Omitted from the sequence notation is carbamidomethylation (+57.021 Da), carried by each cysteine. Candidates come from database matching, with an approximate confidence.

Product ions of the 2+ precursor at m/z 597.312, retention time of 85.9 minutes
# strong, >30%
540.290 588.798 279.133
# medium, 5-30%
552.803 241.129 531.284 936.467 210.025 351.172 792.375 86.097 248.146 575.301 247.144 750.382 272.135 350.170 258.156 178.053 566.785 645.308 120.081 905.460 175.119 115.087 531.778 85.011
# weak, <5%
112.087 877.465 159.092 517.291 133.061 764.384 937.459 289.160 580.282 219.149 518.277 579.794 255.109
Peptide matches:
#1 TRWSNFLRN (99%)
Elemental formula: C53H80N18O14
Calculated mass: 1192.6101 Da
Intensity explained: 43%
Backbone bonds with an ion: 6 of 8
Protein match: Uncharacterized protein (C3747_14g205, A0A2V2V5T3)
Observed mass: 1192.609 Da
Ions assigned:
588.798: precursor-NH3^2
241.129: b2-NH3
531.284: b8^2
936.467: y7
792.375: b6
86.097: Imm-L/I
750.382: y6
272.135: y2-NH3
258.156: b2
645.308: b5
120.081: Imm-F
905.460: b7
112.087: Imm-R-NH3
877.465: a7
159.092: Imm-W
133.061: y1
764.384: a6
289.160: y2

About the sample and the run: Species in the dataset: Leishmania tarentolae and Trypanosoma cruzi cruzi. Peptides were generated by digestion with trypsin. Spectra from Q Exactive.